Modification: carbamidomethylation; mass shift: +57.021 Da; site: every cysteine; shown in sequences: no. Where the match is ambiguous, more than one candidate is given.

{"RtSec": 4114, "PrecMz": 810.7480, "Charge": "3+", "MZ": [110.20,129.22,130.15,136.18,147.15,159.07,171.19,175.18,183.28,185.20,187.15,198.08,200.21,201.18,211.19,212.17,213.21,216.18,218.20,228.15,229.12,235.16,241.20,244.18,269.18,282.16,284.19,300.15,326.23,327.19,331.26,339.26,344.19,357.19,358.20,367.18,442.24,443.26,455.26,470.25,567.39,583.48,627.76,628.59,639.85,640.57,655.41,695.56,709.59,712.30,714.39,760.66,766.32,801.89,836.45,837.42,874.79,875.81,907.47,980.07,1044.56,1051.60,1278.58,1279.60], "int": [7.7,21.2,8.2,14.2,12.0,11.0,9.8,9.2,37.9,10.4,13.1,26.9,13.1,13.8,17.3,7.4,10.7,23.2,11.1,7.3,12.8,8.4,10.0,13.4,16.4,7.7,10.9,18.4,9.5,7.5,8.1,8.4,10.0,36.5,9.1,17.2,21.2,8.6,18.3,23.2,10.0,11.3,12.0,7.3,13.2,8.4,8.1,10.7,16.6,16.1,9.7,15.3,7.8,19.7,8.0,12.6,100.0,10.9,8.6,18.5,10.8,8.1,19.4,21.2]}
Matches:
1) GASAGEPIPMAGIPHHAVENYLAK (99%)
Calculated mass: 2429.2162 Da
Matched intensity: 42%
Bonds covered: 12 of 23
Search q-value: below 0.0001
Measured neutral mass: 2429.222 Da
Order not fixed by the main ion series: G1-A2, A4-G5, E6-I8, P9-M10, A11-I13, P14-H15, V18-Y21
Ion assignments: 147.15 is y1, 218.20 is y2, 331.26 is y3, 836.45 is y7, 907.47 is y8, 1044.56 is y9, 1278.58 is y11, 639.85 is y11^2+, 760.66 is y14^2+, 874.79 is y16^2+, 583.48 is y16^3+, 129.22 is b2, 216.18 is b3, 344.19 is b5, 200.21 is y2-18, 201.18 is y2-17, 198.08 is b3-18, 269.18 is b4-18, 326.23 is b5-18, 455.26 is b6-18, 655.41 is a8, 110.20 is Imm-H, 136.18 is Imm-Y

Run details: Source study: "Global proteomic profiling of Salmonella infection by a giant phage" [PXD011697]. Sample species: Salmonella phage SPN3US. Experimental condition: material: cells; medium: M9CA medium with glucose. For digestion, trypsin was used. Acquired on Orbitrap Fusion Lumos. Low-resolution MS/MS; allow 0.5 m/z on fragment masses.